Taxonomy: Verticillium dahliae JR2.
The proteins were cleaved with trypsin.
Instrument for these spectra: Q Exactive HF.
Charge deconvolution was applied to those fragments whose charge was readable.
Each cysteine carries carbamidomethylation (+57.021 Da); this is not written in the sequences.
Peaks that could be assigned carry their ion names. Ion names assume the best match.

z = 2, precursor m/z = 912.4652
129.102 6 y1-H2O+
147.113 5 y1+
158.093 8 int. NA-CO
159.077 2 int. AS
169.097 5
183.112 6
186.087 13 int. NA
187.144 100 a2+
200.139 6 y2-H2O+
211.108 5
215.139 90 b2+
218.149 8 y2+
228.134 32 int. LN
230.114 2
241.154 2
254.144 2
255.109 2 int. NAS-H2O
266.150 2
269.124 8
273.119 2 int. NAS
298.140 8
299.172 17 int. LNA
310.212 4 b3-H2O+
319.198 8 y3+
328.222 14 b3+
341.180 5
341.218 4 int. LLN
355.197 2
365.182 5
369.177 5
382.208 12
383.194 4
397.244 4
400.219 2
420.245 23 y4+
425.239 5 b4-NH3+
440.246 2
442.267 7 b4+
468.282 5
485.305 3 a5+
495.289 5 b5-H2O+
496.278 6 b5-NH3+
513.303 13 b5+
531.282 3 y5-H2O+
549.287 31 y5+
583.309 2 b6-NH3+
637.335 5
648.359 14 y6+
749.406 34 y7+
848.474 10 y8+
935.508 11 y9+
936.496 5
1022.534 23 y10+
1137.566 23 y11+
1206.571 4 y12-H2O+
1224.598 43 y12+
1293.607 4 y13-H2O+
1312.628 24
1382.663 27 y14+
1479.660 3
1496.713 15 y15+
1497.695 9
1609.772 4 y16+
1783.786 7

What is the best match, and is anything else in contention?
TLLNASSDSSVTVETTAK
Reliability: very strong, 99%
Lower-ranked matches: none in contention

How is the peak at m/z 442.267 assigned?
Ion: b4+. m/z: 442.267. Corresponds to the first 4 residues (TLLN), charge 1+.

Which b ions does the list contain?
b2, b3, b4 and b5.